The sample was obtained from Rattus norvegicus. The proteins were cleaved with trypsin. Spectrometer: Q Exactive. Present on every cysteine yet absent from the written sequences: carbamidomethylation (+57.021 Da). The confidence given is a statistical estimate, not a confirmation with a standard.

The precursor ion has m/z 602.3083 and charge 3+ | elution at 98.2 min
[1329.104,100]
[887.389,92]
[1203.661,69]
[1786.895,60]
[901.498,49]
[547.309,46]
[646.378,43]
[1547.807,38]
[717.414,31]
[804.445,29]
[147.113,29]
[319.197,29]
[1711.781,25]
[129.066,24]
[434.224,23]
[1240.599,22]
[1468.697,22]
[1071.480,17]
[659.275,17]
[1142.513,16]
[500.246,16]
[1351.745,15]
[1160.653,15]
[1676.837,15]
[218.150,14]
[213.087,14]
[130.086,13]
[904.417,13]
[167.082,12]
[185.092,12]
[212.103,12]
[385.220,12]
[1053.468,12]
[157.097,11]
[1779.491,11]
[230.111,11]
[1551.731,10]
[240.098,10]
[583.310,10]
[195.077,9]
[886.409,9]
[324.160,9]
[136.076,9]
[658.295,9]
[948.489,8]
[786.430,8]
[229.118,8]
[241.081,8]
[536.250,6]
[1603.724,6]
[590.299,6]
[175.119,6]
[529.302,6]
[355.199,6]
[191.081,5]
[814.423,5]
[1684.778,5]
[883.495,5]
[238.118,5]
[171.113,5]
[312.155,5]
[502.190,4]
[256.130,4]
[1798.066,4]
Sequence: QEFDRLDPSAVLDTAK
Probability correct: 99%
Molecular formula: C78H125N21O28 | Monoisotopic mass: 1803.9003 Da | Precursor error: +1.5 ppm | Bond coverage: 11 of 15 | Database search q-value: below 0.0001 | Protein's organism: Rattus norvegicus | Order not shown by the fragments: F3-D7
Explained peaks:
ion	m/z
y1-NH3	130.086
y1	147.113
internal PS-CO	157.097
internal PS-H2O	167.082
internal AV	171.113
internal PS	185.092
internal DP	213.087
y2	218.150
internal LD	229.118
a2	230.111
internal PSA-H2O	238.118
b2-H2O	240.098
b2-NH3	241.081
internal PSA	256.130
y3	319.197
internal PSAV	355.199
internal DRL	385.220
y4	434.224
internal DRLD	500.246
b4-H2O	502.190
y5-H2O	529.302
y5	547.309
internal PSAVLD	583.310
y6	646.378
b5-H2O	658.295
b5-NH3	659.275
y7	717.414
y8-H2O	786.430
y8	804.445
y9-H2O	883.495
b7-H2O	886.409
b7-NH3	887.389
y9	901.498
b7	904.417
b9-NH3	1071.480
b10-NH3	1142.513
b11-H2O	1240.599
b13-H2O	1468.697
y14	1547.807
y15	1676.837